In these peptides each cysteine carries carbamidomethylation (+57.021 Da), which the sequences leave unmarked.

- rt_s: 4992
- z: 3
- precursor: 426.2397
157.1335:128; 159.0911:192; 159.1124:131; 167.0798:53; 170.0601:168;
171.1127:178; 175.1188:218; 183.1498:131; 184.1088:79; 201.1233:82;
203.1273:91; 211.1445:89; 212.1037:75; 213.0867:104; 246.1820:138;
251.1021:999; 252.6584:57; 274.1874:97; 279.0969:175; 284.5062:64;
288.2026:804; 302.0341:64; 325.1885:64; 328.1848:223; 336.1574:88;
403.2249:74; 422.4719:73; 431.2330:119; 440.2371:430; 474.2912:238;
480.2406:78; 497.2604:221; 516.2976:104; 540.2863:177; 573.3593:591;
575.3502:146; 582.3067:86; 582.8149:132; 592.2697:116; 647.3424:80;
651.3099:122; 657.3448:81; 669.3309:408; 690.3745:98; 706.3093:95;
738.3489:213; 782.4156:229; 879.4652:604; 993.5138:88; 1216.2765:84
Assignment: LGINPLEHDIR, high, 99%
Modifications: none | Formula: C56H93N17O17 | Explained intensity: 46% | Cleavages seen: 10 of 10 | From protein: Glycine--tRNA ligase alpha subunit (glyQ, O67081) | Location: 99-109 | Taxon: Aquifex aeolicus | Order not fixed by the main ion series: none
Peak identities: 175.1188: y(1)+, 288.2026: y(2)+, 403.2249: y(3)+, 540.2863: y(4)+, 669.3309: y(5)+, 782.4156: y(6)+, 879.4652: y(7)+, 440.2371: y(7)++, 993.5138: y(8)+, 497.2604: y(8)++, 582.3067: y(10)++, 171.1127: b(2)+, 431.2330: y(7)-H2O++, 183.1498: int. PL-CO, 184.1088: int. NP-CO, 211.1445: int. PL, 212.1037: int. NP, 325.1885: int. INP, 592.2697: int. PLEHD

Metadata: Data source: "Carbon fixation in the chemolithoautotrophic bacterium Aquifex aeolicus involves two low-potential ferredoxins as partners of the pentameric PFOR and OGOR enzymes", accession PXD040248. The sample comes from Aquifex aeolicus. Sample conditions: strain: VF5; material: cells; medium: SME mineral medium with H2/CO2 and thiosulfate; time: late exponential phase; extract: soluble fraction. Proteolysis was carried out with trypsin. The measurements used Q Exactive as the mass spectrometer and HCD for fragmentation.